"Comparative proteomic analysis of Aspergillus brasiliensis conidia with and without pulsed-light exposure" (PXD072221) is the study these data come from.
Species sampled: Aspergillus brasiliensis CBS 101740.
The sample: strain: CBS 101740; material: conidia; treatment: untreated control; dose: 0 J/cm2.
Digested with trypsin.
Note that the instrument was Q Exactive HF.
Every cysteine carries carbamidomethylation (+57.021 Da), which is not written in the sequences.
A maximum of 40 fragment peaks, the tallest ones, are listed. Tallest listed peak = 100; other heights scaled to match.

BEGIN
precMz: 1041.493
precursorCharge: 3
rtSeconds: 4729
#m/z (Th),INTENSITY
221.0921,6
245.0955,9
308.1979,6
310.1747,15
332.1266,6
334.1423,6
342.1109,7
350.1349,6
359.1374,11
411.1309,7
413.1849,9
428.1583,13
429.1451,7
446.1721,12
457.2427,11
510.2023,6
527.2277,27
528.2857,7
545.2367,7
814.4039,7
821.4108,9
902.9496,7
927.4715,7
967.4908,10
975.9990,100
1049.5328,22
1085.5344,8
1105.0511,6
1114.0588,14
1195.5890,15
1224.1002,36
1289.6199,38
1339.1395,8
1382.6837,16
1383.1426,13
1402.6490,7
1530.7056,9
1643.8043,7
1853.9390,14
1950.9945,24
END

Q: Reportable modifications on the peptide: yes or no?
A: Yes. Modification entry: oxidation on M3.

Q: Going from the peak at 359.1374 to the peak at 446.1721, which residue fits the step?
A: The gap equals 87.0347 and corresponds to serine (S), which has a residue mass of 87.0320.

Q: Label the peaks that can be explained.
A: y2 +YK 310.1747 | y3 +F 457.2427 | y4 +A 528.2857 | y7 +SAQ 814.4039 | y9 +RD 1085.5344 | y12 +TTD 1402.6490 | y13 +Q 1530.7056 | y14 +L 1643.8043 | y16 +PL 1853.9390 | y16^2 927.4715 | y17 +P 1950.9945 | y17^2 975.9990 | y18^2 +F 1049.5328 | y19^2 +E 1114.0588 | y20^2 +Y 1195.5890 | y21^2 +G 1224.1002 | y22^2 +M 1289.6199 | y23^2 +V 1339.1395 | y24^2 +S 1382.6837 | b3 +NPM[Oxidation] 359.1374 | b4 +S 446.1721 | b5 +V 545.2367 | y17-NH3^2 967.4908 | y19-H2O^2 1105.0511 | b3-NH3 342.1109 | b4-H2O 428.1583 | b4-NH3 429.1451 | b5-H2O 527.2277 | int(GY) 221.0921 | int(PM[Oxidation]) 245.0955 | int(PPL) 308.1979 | int(PM[Oxidation]S) 332.1266 | int(M[Oxidation]SV) 334.1423 | int(GYE) 350.1349

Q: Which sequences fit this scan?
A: NPM[Oxidation]SVMGYEFPPLLQTTDRDSAQAFYK
Confidence: 0.99

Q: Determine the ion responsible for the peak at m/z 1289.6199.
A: The ion y22^2 accounts for m/z 1289.6199: the last 22 residues (MGYEFPPLLQTTDRDSAQAFYK), charge 2+.

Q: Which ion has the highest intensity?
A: For m/z 975.9990, the assignment is y17^2: the last 17 residues (PPLLQTTDRDSAQAFYK), charge 2+.

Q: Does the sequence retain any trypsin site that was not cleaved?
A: 1 left uncut: after R19.